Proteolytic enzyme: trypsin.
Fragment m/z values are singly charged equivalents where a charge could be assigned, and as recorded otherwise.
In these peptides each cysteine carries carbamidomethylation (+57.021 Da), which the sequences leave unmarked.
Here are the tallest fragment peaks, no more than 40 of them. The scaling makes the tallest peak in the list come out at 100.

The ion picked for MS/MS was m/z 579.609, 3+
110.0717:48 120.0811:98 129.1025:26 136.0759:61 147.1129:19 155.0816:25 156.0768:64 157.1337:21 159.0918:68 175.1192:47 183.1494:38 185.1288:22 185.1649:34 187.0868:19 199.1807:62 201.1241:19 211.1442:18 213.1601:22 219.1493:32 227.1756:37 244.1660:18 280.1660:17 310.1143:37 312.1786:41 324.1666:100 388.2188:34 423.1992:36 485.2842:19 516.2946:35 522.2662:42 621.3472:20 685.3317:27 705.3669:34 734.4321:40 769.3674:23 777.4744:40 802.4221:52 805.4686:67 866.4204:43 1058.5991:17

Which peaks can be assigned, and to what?
159.0918  immonium W
136.0759  immonium Y
802.4221  y8-CH4SO
110.0717  immonium H
175.1192  y1
866.4204  y8
522.2662  b5
310.1143  b3
423.1992  b4
705.3669  y7-CH4SO
685.3317  b6
769.3674  y7
485.2842  y5-CH4SO

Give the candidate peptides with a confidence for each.
1. DGHLVYWPGYVM[Oxidation]GAR (0.99)

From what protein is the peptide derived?
SFRICE_009309 (SFRICE_009309, A0A2H1VHB1, Spodoptera frugiperda), residues 1439 to 1453 (shared; other genes: 2).

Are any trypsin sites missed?
No, none.

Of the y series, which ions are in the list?
y1, y7 and y8.